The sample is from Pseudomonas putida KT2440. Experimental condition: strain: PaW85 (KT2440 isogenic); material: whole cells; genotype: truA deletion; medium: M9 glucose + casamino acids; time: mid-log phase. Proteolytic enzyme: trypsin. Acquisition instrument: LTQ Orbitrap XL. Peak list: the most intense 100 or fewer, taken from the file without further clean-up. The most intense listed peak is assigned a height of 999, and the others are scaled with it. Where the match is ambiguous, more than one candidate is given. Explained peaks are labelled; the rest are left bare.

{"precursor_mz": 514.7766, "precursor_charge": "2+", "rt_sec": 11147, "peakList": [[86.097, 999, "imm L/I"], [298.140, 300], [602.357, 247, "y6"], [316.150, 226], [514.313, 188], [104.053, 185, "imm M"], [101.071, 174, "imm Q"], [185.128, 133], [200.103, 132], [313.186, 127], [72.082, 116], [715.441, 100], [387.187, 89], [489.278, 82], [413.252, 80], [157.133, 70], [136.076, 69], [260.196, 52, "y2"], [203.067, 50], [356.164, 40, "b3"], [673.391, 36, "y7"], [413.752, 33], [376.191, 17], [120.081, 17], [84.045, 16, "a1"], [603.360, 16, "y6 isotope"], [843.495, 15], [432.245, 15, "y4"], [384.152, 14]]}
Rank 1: [Gln->pyro-Glu]-QLMAGIGDLK - good, 90%
Formula: C45H77N11O14S; Share of listed intensity explained: 49%; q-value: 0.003; Source protein: Carboxymuconolactone decarboxylase-like domain-containing protein (PP_2422, Q88K69); Location: 15-24; Species: Pseudomonas putida; Order taken from the database: Q1-M3, G5-I6, G7-D8, L9-K10